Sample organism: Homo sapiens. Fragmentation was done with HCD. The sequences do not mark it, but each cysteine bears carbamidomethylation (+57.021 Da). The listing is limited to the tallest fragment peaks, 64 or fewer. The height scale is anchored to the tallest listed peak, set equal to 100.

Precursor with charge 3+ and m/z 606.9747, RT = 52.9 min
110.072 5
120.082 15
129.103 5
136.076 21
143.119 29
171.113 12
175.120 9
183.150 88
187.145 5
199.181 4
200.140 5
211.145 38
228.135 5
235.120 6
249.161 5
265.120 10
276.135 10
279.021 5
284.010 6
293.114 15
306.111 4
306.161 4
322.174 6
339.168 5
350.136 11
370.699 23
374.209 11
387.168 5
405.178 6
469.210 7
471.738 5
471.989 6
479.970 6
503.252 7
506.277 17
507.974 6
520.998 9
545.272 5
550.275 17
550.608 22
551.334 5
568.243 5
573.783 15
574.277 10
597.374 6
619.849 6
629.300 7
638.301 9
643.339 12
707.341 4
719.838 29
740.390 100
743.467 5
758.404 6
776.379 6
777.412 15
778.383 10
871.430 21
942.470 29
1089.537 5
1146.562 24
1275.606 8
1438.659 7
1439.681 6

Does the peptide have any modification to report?
No, nothing to report.

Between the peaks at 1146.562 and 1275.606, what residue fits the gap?
The step is 129.044; glutamate (E) has residue mass 129.043 and matches it.

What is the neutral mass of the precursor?
Neutral mass = 3 × (m/z − 1.00728) = 1817.902 Da.

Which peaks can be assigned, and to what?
{"y6": 740.390, "internal PI-CO": 183.150, "internal PI": 211.145, "y12^2+": 719.838, "a2": 143.119, "y8": 942.470, "y10": 1146.562, "y6^2+": 370.699, "y14^3+ isotope": 550.608, "immonium Y": 136.076, "y7": 871.430, "y14^3+": 550.275, "y4": 506.277, "immonium F": 120.082, "internal YE": 293.114, "y10^2+": 573.783, "b2": 171.113, "y5": 643.339, "internal YEG": 350.136, "internal PIY": 374.209, "internal GFA": 276.135, "internal YE-CO": 265.120, "y1": 175.120, "y11^2+": 638.301, "y11": 1275.606, "y12": 1438.659, "internal PIYE": 503.252, "y11-H2O^2+": 629.300, "y5^2+": 322.174, "internal EGFA": 405.178, "y13^2+": 776.379, "internal PH": 235.120, "y9^2+": 545.272, "y9": 1089.537, "immonium H": 110.072, "y8^2+": 471.738, "internal PIYEGF": 707.341, "y2": 306.161}

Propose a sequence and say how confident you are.
AVPIYEGFAMPHSIMR
Probability: 99%